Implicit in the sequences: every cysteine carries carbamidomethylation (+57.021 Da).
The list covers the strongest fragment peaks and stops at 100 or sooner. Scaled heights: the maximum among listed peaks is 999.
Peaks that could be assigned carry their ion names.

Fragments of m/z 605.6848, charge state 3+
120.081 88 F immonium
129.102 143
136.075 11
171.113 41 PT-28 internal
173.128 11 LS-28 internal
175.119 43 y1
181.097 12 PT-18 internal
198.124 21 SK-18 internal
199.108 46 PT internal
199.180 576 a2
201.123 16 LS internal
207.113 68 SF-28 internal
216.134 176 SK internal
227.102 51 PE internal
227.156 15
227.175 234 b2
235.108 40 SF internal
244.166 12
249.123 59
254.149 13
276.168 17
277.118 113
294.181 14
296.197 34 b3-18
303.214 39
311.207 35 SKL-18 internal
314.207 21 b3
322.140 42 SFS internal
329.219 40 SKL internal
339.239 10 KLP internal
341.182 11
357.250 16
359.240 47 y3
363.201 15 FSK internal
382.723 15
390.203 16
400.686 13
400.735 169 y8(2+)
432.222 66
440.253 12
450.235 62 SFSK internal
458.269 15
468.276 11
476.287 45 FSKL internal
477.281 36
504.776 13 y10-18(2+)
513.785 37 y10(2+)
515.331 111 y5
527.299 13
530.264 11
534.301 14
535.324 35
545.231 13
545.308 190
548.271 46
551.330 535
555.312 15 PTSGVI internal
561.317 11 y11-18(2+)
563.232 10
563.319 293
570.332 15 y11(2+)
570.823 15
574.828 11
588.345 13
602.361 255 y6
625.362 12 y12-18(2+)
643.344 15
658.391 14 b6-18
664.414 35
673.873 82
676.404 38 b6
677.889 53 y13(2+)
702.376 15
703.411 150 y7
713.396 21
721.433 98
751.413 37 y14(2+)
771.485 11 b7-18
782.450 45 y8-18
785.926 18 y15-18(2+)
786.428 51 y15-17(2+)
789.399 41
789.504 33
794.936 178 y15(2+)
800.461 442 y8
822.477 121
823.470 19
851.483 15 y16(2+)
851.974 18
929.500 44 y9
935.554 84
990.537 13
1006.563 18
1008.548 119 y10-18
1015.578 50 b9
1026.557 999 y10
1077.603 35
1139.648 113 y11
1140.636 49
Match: LLSFSKLPEPTSGVIAR (very high)
Calculated mass: 1814.0302 Da
Precursor error: +1.3 ppm
Protein: Thyroid peroxidase (TPO, P07202)
Protein positions: 73-89
Organism: Homo sapiens
Observed mass: 1814.033 Da
Residues the ladder does not order: S5-K6, G13-V14, I15-A16

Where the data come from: Organism of origin: Homo sapiens. MS/MS fragmentation: HCD.